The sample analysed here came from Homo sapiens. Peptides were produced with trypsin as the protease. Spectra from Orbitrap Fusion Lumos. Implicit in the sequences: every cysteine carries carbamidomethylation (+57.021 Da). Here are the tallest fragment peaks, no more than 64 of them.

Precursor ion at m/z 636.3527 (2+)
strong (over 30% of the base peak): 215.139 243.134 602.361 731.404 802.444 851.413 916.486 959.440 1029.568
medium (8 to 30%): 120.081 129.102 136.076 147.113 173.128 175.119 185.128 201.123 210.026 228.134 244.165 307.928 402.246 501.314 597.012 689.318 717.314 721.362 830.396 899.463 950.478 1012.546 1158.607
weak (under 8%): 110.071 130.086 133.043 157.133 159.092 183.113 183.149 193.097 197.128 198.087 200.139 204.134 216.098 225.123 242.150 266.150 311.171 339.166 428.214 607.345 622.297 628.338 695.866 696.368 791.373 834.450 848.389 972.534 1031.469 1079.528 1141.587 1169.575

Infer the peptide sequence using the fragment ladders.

In neutral form, the 2+ precursor at m/z 636.3527 has a mass of 1270.691 Da.

In the y series, reading runs from the C-terminus and begins at water plus a proton (19.018):
y1 175.119: +156.101 = R
y3 402.246: +227.127 = a gap that may be A + R, or L/I + N, or Q + V (this step gives no order)
y4 501.314: +99.068 = V
y5 602.361: +101.047 = T
y6 731.404: +129.043 = E
y7 802.444: +71.040 = A
y8 916.486: +114.042 = N
y9 1029.568: +113.082 = L/I
y10 1158.607: +129.039 = E
Interval from the last y ion to the full peptide (MH+): 113.09 = L/I

These steps get as far as LELNAETV{227.127}R, leaving the gaps open. Leu and Ile weigh the same, so both are written L.

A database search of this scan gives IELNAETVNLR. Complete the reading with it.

NL accounts for the 227.127 gap (calc. 227.127).
Whole peptide: calculated 1270.688 Da, measured 1270.691.

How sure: high, 99%
Peak assignments:
173.128,int. TV-CO
175.119,y1
183.113,int. TV-H2O
200.139,int. LN-CO
201.123,int. TV
215.139,a2
225.123,b2-H2O
228.134,int. LN
243.134,b2
402.246,y3
428.214,int. ELNA
501.314,y4
602.361,y5
731.404,y6
802.444,y7
899.463,y8-NH3
916.486,y8
1012.546,y9-NH3
1029.568,y9
1141.587,y10-NH3
1158.607,y10